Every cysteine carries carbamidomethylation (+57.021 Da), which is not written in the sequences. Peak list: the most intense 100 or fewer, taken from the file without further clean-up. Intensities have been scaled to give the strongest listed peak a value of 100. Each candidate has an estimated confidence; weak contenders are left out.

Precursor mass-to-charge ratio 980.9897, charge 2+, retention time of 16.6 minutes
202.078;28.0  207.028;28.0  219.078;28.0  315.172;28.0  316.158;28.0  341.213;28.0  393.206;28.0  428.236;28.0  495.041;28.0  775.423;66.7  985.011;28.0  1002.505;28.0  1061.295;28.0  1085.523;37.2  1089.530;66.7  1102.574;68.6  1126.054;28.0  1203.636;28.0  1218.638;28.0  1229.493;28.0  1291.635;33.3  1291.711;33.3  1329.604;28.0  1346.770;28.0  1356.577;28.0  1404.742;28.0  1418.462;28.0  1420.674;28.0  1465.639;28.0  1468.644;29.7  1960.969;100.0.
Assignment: SNLLNESTPETIEEEKK
Estimated confidence: 90%
Alternative assignments: nothing close
PTMs: none
Molecular formula: C82H137N21O34
Calculated mass: 1959.9637 Da
Precursor mass error: +0.6 ppm
Intensity explained: 28%
Measured neutral mass: 1959.965 Da
Stretches of unproven order: S1-L3, L4-T8, P9-E10, I12-K17
Ions assigned: 775.423 is y6, 1102.574 is y9, 315.172 is b3, 1085.523 is b10, 1960.969 is p

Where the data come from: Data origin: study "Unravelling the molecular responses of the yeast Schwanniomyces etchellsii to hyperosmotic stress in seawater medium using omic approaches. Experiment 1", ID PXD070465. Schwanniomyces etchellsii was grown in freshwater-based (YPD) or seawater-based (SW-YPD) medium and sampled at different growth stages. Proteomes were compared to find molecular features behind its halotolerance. Sample details: organism: Schwanniomyces etchellsii; strain: CECT 11406; material: yeast cells. Protein cleavage by trypsin. The experiment used TripleTOF 6600+ as its mass spectrometer.